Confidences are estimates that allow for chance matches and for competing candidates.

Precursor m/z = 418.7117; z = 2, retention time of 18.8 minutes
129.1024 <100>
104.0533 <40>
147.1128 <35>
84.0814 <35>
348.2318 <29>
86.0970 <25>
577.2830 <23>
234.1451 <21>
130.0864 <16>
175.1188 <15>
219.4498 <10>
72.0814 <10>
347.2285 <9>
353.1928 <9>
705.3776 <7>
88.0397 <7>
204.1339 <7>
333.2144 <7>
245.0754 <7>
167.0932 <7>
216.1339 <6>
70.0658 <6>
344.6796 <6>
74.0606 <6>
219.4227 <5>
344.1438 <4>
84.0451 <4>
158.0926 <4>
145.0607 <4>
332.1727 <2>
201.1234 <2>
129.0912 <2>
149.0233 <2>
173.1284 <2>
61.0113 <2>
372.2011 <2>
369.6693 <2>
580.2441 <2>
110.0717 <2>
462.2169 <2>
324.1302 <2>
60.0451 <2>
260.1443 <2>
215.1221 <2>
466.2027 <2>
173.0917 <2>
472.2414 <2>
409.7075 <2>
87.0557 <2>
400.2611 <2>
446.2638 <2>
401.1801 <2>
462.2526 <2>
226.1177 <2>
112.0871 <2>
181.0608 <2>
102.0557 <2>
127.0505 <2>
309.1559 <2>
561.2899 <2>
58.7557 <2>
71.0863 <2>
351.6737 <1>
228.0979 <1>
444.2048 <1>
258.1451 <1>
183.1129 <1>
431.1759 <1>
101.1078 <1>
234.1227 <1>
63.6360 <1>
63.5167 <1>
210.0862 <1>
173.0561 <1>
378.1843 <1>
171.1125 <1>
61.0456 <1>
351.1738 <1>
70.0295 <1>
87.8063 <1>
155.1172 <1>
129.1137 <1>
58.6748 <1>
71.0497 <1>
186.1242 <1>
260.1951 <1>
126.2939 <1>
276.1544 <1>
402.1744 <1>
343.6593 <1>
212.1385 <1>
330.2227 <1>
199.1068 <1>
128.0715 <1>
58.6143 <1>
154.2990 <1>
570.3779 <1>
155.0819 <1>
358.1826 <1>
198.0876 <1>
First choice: MKDEVSK
Probability correct: 0.99
Modified residues: none; Monoisotopic mass: 835.4110 Da; Explained intensity: 60%; Bonds covered: 6 of 6; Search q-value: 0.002; Measured neutral mass: 835.409 Da; Order not fixed by the main ion series: none
Fragment ions: y1-H2O (129.1024); immonium M (104.0533); y1 (147.1128); immonium K-NH3 (84.0814); y5 (577.2830); y2 (234.1451); y1-NH3 (130.0864); immonium V (72.0814); y6^2+ (353.1928); y6 (705.3776); immonium D (88.0397); y3 (333.2144); y2-H2O (216.1339); y6-NH3^2+ (344.6796); internal DEV (344.1438); immonium E-H2O (84.0451); immonium S (60.0451); b2 (260.1443); internal KDEV (472.2414); precursor-H2O^2+ (409.7075); y4 (462.2526); immonium E (102.0557); internal DEVS (431.1759); immonium K (101.1078)

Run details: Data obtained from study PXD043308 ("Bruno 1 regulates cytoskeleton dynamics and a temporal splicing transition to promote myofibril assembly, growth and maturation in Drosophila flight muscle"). This one is from Drosophila melanogaster. Experimental condition: material: flight muscle. Digestion enzyme: trypsin. MS instrument: Q Exactive HF | fragmentation: HCD.